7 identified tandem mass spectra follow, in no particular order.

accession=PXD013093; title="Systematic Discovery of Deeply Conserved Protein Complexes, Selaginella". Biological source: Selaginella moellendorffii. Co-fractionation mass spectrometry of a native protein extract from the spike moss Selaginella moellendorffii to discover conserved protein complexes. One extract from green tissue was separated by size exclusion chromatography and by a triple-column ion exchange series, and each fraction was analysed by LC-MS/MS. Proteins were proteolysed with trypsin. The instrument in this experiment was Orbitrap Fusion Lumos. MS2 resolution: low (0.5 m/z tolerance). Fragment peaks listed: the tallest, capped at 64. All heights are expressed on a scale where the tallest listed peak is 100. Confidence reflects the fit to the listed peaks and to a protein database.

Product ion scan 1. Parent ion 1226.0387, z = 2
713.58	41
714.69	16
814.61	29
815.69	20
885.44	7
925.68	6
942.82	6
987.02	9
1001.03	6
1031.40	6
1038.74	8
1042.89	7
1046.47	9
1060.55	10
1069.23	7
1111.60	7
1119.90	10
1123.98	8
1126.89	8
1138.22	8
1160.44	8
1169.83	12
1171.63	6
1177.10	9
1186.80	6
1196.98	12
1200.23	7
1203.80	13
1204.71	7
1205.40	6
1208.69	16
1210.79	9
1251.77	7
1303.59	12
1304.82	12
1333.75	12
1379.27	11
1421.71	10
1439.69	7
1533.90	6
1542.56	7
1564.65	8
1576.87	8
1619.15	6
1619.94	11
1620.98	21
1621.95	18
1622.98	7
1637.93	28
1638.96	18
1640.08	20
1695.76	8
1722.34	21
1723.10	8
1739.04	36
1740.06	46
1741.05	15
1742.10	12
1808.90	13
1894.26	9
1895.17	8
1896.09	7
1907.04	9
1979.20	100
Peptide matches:
#1 SLEDLSGENEEEM[Oxidation]SATPAALQDV, highly likely
Mods: oxidation on M13 | Cleavages seen: 7 of 22 | Protein's organism: Selaginella moellendorffii
Fragment annotation:
y_7	713.58
y_7 13C	714.69
y_8	814.61
y_11	1119.90
b_11-NH3	1186.80
b_11	1203.80
b_11 13C	1204.71
a_12	1304.82
b_15-H2O	1619.94
y_15	1620.98
y_15 13C	1621.95
b_15	1637.93
b_15 13C	1638.96
b_16	1739.04
b_16 13C	1740.06
y_18	1894.26
y_18 13C	1895.17
b_18	1907.04

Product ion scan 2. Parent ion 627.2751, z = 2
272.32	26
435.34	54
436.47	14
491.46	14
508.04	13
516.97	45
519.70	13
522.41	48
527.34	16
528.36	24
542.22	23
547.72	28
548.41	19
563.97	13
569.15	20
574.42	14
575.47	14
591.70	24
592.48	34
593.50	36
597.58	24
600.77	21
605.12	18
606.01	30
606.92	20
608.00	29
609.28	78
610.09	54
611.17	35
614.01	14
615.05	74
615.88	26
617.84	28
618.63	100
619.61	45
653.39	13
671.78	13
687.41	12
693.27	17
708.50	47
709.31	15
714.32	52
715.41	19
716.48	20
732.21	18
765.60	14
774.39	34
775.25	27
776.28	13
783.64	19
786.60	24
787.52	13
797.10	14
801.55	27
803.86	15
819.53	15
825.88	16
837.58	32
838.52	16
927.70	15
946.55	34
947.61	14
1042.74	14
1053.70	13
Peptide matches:
#1 EASEEWSYPR, almost certain
Mods: none | Cleavages seen: 6 of 9
Fragment annotation:
y_2	272.32
y_3	435.34
y_3 13C	436.47
y_4	522.41
y_8^2	527.34
b_5-H2O	528.36
precursor-H2O^2	618.63
y_5	708.50
y_5 13C	709.31
b_7 or y_6-H2O	819.53
y_6	837.58
y_6 13C	838.52
y_8	1053.70

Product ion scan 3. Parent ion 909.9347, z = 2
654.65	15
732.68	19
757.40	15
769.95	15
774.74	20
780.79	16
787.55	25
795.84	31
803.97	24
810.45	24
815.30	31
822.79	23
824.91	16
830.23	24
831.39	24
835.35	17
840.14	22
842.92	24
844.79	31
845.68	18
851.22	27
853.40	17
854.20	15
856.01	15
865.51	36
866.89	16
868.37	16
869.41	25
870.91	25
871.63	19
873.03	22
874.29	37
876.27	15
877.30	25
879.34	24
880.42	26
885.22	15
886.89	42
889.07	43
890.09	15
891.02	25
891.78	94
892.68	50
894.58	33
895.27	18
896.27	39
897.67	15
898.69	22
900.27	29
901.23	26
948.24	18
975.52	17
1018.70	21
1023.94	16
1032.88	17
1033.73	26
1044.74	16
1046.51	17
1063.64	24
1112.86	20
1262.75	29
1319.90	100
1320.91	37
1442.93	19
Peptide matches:
#1 LSSLVGDDGENWSVGQR, highly likely
Mods: none | Cleavages seen: 5 of 16
Fragment annotation:
b_7-H2O	654.65
y_6	732.68
b_8	787.55
b_9 or y_16-H2O^2	844.79
y_8	975.52
y_9	1032.88
y_11	1262.75
y_12	1319.90
y_12 13C	1320.91
b_14-NH3	1442.93

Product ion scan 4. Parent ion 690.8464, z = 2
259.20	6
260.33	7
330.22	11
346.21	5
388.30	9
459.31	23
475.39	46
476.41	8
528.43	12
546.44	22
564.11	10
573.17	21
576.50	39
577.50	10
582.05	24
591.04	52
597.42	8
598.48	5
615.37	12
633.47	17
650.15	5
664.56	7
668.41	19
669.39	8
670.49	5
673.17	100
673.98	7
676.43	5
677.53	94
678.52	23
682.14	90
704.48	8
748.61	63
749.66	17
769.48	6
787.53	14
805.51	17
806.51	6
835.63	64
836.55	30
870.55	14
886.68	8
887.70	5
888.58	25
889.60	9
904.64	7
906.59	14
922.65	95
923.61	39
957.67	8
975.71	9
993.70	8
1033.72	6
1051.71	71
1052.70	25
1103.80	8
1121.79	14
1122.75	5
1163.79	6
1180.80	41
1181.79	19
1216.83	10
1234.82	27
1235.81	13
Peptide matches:
#1 SLEESSATTSQLK, almost certain
Mods: none | Cleavages seen: 11 of 12 | Protein's organism: Selaginella moellendorffii
Fragment annotation:
y_2	260.33
b_3	330.22
y_3	388.30
b_4	459.31
y_4	475.39
y_4 13C	476.41
b_5-H2O	528.43
b_5	546.44
y_5	576.50
y_5 13C	577.50
y_11-H2O^2	582.05
y_11^2	591.04
b_6-H2O	615.37
b_6	633.47
a_7	676.43
y_6	677.53
y_6 13C	678.52
precursor-H2O^2	682.14
b_7	704.48
y_7	748.61
y_7 13C	749.66
b_8-H2O	787.53
b_8	805.51
b_8 13C	806.51
y_8	835.63
y_8 13C	836.55
b_9-H2O	888.58
b_9-H2O 13C	889.60
y_9-H2O	904.64
b_9	906.59
y_9	922.65
y_9 13C	923.61
b_10	993.70
y_10-H2O	1033.72
y_10	1051.71
y_10 13C	1052.70
b_11	1121.79
b_11 13C	1122.75
y_11-NH3	1163.79
y_11	1180.80
y_11 13C	1181.79
b_12-H2O	1216.83
b_12	1234.82
b_12 13C	1235.81

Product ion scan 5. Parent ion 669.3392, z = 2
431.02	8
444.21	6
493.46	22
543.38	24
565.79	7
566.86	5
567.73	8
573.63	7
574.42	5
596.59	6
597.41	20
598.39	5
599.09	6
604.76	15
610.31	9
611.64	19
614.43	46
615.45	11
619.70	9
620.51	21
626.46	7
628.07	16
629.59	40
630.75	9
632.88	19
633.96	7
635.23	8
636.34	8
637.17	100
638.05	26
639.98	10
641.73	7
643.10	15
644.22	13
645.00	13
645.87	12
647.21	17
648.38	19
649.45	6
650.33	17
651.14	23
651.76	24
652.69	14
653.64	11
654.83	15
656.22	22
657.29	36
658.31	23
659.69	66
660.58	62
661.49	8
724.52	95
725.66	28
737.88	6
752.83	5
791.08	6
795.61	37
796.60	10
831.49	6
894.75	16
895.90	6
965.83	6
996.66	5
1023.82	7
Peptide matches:
#1 NEEAVAPPSQPAK, almost certain
Mods: none | Cleavages seen: 3 of 12
Fragment annotation:
b_4	444.21
b_5	543.38
b_6-NH3	597.41
b_6-NH3 13C	598.39
b_6	614.43
b_6 13C	615.45
y_7	724.52
y_7 13C	725.66
y_8	795.61
y_8 13C	796.60
y_9	894.75
y_9 13C	895.90

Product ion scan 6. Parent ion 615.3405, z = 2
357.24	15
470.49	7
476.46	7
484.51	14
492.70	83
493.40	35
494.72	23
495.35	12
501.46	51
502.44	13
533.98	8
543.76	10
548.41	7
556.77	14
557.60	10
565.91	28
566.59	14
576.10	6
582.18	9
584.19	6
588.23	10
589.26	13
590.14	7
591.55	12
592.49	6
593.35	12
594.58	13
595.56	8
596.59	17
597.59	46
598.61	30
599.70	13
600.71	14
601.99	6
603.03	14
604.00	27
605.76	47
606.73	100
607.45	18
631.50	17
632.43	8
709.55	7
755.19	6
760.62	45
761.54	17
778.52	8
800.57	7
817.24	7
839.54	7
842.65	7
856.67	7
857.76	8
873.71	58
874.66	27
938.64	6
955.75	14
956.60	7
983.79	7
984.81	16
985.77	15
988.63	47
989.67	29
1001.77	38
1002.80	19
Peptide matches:
#1 VEQLEENLKK, almost certain
Mods: none | Cleavages seen: 6 of 9 | Protein's organism: Selaginella moellendorffii
Fragment annotation:
b_3	357.24
b_4	470.49
y_4-H2O	484.51
y_8^2	501.46
precursor-H2O^2	606.73
y_5	631.50
y_5 13C	632.43
y_6	760.62
y_6 13C	761.54
b_7	842.65
y_7-NH3	856.67
y_7	873.71
y_7 13C	874.66
b_8-NH3	938.64
b_8	955.75
b_8 13C	956.60
y_8-H2O	983.79
y_8	1001.77
y_8 13C	1002.80

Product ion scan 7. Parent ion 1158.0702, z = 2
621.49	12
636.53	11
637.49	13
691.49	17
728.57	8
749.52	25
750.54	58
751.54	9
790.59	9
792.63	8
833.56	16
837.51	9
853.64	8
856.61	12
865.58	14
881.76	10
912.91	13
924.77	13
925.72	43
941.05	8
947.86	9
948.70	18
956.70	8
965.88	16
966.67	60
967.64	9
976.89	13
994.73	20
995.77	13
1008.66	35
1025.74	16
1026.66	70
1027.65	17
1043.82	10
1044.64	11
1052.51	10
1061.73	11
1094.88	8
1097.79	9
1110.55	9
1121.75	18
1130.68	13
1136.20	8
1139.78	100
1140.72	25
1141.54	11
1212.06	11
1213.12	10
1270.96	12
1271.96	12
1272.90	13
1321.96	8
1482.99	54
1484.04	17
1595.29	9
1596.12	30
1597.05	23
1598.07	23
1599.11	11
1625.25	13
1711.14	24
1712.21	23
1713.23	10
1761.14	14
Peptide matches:
#1 VLLTQYDPLDYGFVWSENR, highly likely
Mods: none | Cleavages seen: 6 of 18
Fragment annotation:
y_5	691.49
y_6	790.59
b_7	833.56
y_8	994.73
y_8 13C	995.77
b_9-H2O	1025.74
b_9	1043.82
y_10	1272.90
b_11	1321.96
y_12	1482.99
y_12 13C	1484.04
b_14	1625.25
y_14	1761.14